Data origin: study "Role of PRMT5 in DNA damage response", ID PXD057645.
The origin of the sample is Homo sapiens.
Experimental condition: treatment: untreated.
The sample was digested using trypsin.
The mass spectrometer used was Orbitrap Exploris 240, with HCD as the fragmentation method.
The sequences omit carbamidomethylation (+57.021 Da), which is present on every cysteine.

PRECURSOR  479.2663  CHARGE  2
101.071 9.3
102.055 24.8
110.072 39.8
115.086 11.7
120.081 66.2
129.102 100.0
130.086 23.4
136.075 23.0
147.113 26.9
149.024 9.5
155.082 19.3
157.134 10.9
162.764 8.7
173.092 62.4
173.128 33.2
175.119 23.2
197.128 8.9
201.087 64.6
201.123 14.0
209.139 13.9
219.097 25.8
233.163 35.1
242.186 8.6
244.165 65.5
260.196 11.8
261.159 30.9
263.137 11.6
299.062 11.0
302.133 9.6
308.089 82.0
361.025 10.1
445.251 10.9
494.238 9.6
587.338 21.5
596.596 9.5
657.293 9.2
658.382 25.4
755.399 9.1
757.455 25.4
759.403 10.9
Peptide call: AEVATELPK
Reliability: 99%
Other possibilities: -
Modifications: none
Molecular formula: C42H72N10O15
Matched intensity: 41%
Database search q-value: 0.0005
Taxon: Homo sapiens
Precursor neutral mass: 956.518 Da
Residues whose order the peaks leave open: A1-E2, T5-L7
Interpreted peaks:
imm(E): 102.055
y1-18: 129.102
y1-17: 130.086
y1: 147.113
a2: 173.092
b2: 201.087
y2: 244.165
int. ATE: 302.133
y5: 587.338
y6: 658.382